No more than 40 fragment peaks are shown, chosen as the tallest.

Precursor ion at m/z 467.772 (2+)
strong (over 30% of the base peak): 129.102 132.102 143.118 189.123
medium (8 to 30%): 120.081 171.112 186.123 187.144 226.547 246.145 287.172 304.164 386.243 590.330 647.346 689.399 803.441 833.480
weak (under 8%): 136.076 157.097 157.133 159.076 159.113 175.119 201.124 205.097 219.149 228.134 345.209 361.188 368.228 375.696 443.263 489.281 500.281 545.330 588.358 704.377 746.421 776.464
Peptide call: TGKVGFVGGL
Confidence: near certain, 99%
Modified residues: none; Matched intensity: 71%; Backbone bonds with an ion: 8 of 9; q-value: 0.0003; Organism: Fervidobacterium changbaicum; Observed mass: 933.529 Da; Specificity: one end was not made by the enzyme; Residues the ladder does not order: T1-G2
Assigned peaks:
132.102	y1
189.123	y2
246.145	y3
345.209	y4
776.464	y8
159.076	b2
287.172	b3
386.243	b4
443.263	b5
590.330	b6
689.399	b7
746.421	b8
803.441	b9
171.112	y2-H2O
228.134	y3-H2O
368.228	b4-H2O
129.102	VG-CO internal
157.097	VG internal
186.123	GK internal
205.097	GF internal
304.164	VGF internal
361.188	GFVG internal
120.081	Imm-F

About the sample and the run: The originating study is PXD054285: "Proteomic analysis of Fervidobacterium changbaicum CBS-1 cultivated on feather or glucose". The sample material stems from Fervidobacterium changbaicum. Conditions of this sample: strain: CBS-1; genome: CP026721. Protease: trypsin. Data were collected on Orbitrap Exploris 480.